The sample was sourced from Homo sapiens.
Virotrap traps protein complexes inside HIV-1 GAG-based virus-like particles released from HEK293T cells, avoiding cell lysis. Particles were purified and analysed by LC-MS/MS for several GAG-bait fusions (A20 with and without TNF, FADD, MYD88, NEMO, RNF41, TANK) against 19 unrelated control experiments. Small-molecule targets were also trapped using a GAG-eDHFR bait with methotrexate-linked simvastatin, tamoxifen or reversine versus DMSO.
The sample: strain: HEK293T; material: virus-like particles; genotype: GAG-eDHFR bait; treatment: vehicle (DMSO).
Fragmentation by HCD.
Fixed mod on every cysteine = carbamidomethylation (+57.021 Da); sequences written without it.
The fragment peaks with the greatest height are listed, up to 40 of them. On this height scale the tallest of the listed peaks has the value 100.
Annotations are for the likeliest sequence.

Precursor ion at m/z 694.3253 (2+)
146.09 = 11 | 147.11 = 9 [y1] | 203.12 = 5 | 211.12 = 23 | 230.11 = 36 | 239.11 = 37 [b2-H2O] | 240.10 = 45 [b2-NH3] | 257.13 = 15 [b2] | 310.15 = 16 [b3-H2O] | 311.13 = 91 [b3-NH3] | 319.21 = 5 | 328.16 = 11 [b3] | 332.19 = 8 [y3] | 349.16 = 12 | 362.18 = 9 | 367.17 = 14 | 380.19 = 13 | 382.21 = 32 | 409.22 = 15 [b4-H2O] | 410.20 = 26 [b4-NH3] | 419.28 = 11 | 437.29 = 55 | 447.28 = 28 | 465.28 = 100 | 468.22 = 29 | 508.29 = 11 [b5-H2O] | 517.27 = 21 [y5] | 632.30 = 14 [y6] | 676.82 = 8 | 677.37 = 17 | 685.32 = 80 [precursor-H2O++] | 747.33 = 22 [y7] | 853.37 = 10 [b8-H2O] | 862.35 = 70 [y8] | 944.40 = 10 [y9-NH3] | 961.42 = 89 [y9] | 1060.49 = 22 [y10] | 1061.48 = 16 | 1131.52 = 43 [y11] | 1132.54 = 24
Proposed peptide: QQAVVDDDANNAK [99%]
Modified residues: none
Formula: C55H90N18O24
Precursor mass error: -1.1 ppm
From protein: CD81 antigen (CD81, P60033)
Protein positions: 132-144
Taxon: Homo sapiens
Neutral mass: 1386.636 Da